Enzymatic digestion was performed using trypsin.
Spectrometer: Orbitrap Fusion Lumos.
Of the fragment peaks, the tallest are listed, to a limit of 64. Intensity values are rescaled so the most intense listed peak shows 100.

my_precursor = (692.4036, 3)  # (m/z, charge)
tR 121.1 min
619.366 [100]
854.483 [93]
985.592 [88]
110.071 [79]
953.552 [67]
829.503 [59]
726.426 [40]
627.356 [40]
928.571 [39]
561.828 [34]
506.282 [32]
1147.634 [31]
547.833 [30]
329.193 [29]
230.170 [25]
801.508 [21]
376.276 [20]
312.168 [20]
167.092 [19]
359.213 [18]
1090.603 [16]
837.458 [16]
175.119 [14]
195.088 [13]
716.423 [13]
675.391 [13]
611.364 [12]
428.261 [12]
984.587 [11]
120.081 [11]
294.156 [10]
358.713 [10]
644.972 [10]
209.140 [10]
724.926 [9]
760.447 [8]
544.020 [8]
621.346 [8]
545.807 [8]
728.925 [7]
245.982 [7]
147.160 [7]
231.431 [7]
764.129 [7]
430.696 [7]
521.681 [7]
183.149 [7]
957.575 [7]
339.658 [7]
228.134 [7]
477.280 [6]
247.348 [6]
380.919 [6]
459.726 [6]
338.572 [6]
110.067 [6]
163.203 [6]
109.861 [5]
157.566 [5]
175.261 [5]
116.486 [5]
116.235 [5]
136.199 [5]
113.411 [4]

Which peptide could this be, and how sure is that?
1) [TMT6plex]-EFLPLVGHVQVAQVPGR [0.99]

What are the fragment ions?
110.071 -> immonium H, 120.081 -> immonium F, 167.092 -> internal GH-CO, 175.119 -> y1, 195.088 -> internal GH, 228.134 -> internal VQ, 230.170 -> whole tag, 294.156 -> internal VGH, 312.168 -> y3-NH3, 329.193 -> y3, 359.213 -> b1, 428.261 -> y4, 477.280 -> y9++, 506.282 -> b2, 545.807 -> y10++, 561.828 -> b8++, 611.364 -> b9++, 619.366 -> b3, 627.356 -> y6, 675.391 -> b10++, 716.423 -> b4, 724.926 -> b11++, 726.426 -> y7, 728.925 -> y14++, 760.447 -> b12++, 801.508 -> a5, 829.503 -> b5, 837.458 -> y8-NH3, 854.483 -> y8, 928.571 -> b6, 953.552 -> y9, 985.592 -> b7, 1090.603 -> y10, 1147.634 -> y11

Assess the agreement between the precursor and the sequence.
The mass error is 0.0 ppm, as the calculated m/z is 692.4036.

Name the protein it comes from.
Hydroxypyruvate isomerase (putative) (HYI, A0ABI8AF89), residues 289 to 305.

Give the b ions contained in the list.
b1, b2, b3, b4, b5, b6, b7, b8, b9, b10, b11 and b12.